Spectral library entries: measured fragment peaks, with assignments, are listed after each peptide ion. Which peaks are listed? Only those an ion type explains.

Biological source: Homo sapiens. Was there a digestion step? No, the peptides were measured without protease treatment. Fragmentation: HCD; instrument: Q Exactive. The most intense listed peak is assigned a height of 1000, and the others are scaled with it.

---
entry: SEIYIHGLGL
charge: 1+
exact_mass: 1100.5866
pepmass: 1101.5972
mzs: [86.097, 110.072, 136.076, 195.088, 217.082, 243.133, 308.171, 330.165, 465.233, 493.230, 496.288, 606.313, 609.373, 715.375, 743.371, 772.429, 800.393, 913.478, 970.505, 1083.591]
intensities: [142, 163, 58, 117, 57, 49, 130, 178, 61, 328, 1000, 163, 156, 159, 443, 122, 412, 464, 154, 140]
annotation: ["immonium L/I", "immonium H", "immonium Y", "internal HG", "b2", "internal EI", "internal IHG", "b3", "a4", "b4", "y5", "b5", "y6", "a6", "b6", "y7", "b7", "b8", "b9", "p-H2O"]
Confidence in the match: 0.99

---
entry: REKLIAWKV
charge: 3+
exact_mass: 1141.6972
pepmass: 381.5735
mzs: [84.045, 84.081, 86.097, 102.055, 118.086, 159.092, 246.181, 255.163, 264.168, 414.246, 432.261, 503.298, 527.329, 897.524]
intensities: [76, 136, 1000, 61, 58, 44, 80, 57, 61, 125, 43, 95, 95, 49]
annotation: ["immonium E-H2O", "immonium K-NH3", "immonium L/I", "immonium E", "y1", "immonium W", "y2", "b4-H2O(2+)", "b4(2+)", "b3", "y3", "y4", "b4", "b7"]
Confidence in the match: 0.99

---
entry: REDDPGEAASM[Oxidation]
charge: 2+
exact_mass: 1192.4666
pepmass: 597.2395
mzs: [102.055, 166.053, 189.087, 235.075, 253.085, 306.112, 324.123, 395.160, 400.165, 401.178, 435.684, 516.205, 799.321, 870.358, 913.401, 941.395, 1028.428]
intensities: [125, 690, 145, 118, 1000, 123, 136, 83, 127, 75, 80, 642, 414, 346, 168, 574, 233]
annotation: ["immonium E", "y1", "y2-CH4SO", "y2-H2O", "y2", "y3-H2O", "y3", "y4", "b7(2+)", "b3", "b8(2+)", "b4", "b7", "b8", "a9", "b9", "b10"]
Confidence in the match: 0.99

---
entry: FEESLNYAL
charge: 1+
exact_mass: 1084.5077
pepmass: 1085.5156
mzs: [86.097, 120.081, 136.076, 228.134, 250.118, 259.092, 277.118, 278.114, 315.166, 349.151, 406.161, 475.183, 493.189, 578.283, 588.268, 606.271, 703.294, 720.319, 866.358, 883.383, 937.393, 954.416]
intensities: [576, 712, 269, 310, 341, 296, 1000, 795, 395, 603, 865, 563, 499, 434, 400, 243, 556, 462, 286, 842, 273, 275]
annotation: ["immonium L/I", "immonium F", "immonium Y", "internal LN", "internal NY-CO", "internal EE", "b2", "internal NY", "internal SLN", "internal NYA", "b3", "b4-H2O", "b4", "a5", "b5-H2O", "b5", "b6-NH3", "b6", "b7-NH3", "b7", "b8-NH3", "b8"]
Confidence in the match: 0.99